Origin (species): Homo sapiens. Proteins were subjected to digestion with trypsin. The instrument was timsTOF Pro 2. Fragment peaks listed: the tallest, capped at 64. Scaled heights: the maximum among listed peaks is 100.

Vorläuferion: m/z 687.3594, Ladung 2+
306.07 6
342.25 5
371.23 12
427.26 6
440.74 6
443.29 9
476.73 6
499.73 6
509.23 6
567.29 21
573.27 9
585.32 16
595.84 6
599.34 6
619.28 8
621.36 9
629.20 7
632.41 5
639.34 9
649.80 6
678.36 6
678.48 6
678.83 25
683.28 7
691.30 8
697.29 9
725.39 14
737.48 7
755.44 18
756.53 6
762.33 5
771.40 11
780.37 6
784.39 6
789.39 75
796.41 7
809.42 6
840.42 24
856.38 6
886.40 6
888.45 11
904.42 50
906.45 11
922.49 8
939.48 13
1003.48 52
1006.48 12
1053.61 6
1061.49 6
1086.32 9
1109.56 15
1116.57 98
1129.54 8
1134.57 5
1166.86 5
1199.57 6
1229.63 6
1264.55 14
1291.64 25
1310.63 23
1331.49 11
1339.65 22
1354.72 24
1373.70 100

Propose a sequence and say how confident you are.
EKLVDPQEM(ox)LR (confidence 99%)

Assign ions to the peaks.
y6 = 789.39, y7 = 904.42, y8 = 1003.48, y9 = 1116.57, b3 = 371.23, b5 = 585.32, b8 = 939.48, b10 = 1199.57, y6-CH4SO = 725.39, y7-CH4SO = 840.42, y7-H2O = 886.40, parent-H2O++ = 678.36, parent = 1373.70

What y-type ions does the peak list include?
y6, y7, y8 and y9.

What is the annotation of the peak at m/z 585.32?
The peak at m/z 585.32 belongs to b5, i.e. the first 5 residues (EKLVD), charge 1+.

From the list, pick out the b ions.
b3, b5, b8 and b10.

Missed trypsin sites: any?
Cleavage was missed after K2, for a total of 1.